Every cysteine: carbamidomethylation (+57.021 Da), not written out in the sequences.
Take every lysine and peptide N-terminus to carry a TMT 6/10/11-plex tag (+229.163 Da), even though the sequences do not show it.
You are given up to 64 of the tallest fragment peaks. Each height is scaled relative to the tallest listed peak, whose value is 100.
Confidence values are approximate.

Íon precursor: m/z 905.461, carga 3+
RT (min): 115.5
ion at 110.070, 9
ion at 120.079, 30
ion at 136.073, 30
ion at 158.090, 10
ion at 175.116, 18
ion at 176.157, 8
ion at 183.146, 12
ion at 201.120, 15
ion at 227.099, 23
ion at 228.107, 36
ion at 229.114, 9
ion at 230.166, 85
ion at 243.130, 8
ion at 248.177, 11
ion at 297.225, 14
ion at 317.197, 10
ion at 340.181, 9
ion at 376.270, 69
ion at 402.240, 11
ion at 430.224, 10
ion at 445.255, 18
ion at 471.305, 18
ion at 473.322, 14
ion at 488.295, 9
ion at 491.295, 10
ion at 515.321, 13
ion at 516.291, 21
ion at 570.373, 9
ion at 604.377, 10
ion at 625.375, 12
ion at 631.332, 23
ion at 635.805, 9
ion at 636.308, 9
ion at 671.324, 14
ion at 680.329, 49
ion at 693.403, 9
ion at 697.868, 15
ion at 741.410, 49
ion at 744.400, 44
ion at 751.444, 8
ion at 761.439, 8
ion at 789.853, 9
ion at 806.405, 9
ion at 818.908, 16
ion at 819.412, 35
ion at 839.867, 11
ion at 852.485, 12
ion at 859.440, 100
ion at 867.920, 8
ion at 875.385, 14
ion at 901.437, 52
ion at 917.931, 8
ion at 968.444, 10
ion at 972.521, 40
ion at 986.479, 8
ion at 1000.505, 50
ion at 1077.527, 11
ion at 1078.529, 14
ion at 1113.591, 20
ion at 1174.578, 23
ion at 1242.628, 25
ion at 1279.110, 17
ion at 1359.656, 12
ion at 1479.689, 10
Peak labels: 859.440 = b5; 230.166 = cleaved tag; 901.437 = y8; 1000.505 = y9; 741.410 = y7; 972.521 = b6; 819.412 = y15-H2O 2+; 1242.628 = y11; 1174.578 = b8; 631.332 = b3; 1113.591 = y10; 175.116 = y1; 471.305 = b2; 515.321 = y5; 1359.656 = b10; 402.240 = y4; 158.090 = y1-NH3; 340.181 = PEI internal
Rank 1: LQCLDLSDNALEIVCPEIGGLR, probability 99%
Modified residues: only the fixed ones
Calculated monoisotopic mass: 2713.3982 Da
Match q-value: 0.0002
From protein: Leucine-rich repeat-containing protein 28 (Lrrc28, Q3TX51)
Position in protein: 90-111
Observed mass: 2713.361 Da

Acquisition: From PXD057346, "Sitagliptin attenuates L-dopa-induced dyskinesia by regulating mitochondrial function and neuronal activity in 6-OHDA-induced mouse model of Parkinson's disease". The material is from Mus musculus. Sample details: run type: fraction series; material: striatum; mixed conditions: vehicle + L-dopa and sitagliptin + L-dopa; fraction: fraction 03. The peptides result from digestion with trypsin. Tandem mass spectra were obtained on Orbitrap Exploris 240 by means of HCD fragmentation.